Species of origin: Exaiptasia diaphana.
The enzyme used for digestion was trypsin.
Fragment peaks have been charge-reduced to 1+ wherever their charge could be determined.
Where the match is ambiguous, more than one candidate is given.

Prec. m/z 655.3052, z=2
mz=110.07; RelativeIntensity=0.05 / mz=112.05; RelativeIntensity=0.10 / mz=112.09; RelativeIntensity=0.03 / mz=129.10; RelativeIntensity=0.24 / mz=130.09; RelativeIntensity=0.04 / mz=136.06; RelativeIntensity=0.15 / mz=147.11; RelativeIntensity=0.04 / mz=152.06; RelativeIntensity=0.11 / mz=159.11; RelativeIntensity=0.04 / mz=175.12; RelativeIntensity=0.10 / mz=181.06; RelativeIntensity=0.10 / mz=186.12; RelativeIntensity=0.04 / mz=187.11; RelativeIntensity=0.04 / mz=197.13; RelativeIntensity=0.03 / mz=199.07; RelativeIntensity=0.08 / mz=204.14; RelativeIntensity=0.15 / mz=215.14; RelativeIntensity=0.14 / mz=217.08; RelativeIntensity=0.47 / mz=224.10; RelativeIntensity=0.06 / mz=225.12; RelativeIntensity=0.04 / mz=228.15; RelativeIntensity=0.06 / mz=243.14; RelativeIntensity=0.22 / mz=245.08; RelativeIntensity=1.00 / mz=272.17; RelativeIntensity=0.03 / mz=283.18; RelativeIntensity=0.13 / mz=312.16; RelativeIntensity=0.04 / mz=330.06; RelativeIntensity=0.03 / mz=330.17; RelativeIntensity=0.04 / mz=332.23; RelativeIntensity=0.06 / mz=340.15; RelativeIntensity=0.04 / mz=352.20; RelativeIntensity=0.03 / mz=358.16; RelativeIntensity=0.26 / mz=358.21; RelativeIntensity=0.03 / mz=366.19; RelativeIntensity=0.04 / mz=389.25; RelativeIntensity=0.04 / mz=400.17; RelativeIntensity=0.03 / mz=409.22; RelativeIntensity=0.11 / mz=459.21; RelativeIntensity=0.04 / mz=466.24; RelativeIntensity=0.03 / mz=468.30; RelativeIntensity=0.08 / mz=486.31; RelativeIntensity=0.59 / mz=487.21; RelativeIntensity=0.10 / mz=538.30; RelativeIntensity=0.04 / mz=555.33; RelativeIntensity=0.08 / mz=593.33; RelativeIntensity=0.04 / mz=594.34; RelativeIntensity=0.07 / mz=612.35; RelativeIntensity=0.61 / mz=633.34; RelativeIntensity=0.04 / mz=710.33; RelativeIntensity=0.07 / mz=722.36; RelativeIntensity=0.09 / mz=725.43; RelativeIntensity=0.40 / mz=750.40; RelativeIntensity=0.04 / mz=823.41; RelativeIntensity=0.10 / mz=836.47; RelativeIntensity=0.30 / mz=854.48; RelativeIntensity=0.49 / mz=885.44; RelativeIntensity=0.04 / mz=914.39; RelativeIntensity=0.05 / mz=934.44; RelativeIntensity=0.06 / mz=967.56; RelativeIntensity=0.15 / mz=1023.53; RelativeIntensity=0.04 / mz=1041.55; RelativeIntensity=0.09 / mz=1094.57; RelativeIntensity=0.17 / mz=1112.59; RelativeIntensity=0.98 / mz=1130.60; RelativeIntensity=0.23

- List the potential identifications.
  DEIELGS(+79.97)PGKGK 0.99

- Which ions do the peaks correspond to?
  - y1-H2O, 129.10
- y1-NH3, 130.09
- y1, 147.11
- y2-H2O, 186.12
- y2-NH3, 187.11
- y2, 204.14
- internal-EI-CO, 215.14
- a2, 217.08
- internal-EI-H2O, 225.12
- internal-EI, 243.14
- b2, 245.08
- internal-PGK, 283.18
- a3, 330.17
- y3, 332.23
- b3-H2O, 340.15
- b3, 358.16
- y4, 389.25
- a4, 459.21
- y5, 486.31
- b4, 487.21
- y6-H3PO4, 555.33
- y7-H3PO4, 612.35
- y7, 710.33
- y8-H3PO4, 725.43
- y8, 823.41
- y9-H3PO4, 854.48
- y9-H2O, 934.44
- y10-H3PO4, 967.56

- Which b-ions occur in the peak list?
  b2, b3 and b4.